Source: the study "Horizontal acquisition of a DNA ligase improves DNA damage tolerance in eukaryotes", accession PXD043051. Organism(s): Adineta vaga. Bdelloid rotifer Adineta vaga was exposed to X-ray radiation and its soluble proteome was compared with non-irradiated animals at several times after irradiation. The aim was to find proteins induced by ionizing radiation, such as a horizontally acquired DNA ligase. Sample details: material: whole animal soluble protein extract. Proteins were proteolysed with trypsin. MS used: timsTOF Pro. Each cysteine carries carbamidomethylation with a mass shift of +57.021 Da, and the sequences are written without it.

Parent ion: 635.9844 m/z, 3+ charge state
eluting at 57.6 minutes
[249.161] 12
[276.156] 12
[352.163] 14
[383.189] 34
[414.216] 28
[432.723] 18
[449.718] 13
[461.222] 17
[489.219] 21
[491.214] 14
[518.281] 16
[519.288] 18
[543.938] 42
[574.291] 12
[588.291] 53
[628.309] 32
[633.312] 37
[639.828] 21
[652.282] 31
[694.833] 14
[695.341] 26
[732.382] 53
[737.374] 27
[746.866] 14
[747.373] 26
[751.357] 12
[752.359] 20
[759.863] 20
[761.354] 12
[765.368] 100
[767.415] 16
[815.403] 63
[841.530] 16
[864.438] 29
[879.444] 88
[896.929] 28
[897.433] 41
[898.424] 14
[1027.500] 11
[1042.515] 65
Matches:
1) NRKILSEYIQM[Oxidation]SEIK with a calcium ion in place of two protons (+37.947 Da); the site is not settled, less likely
Assignments: y6 751.36 | y7 864.44 | y7^2 432.72 | y8 1027.50 | b10-H2O^2 633.31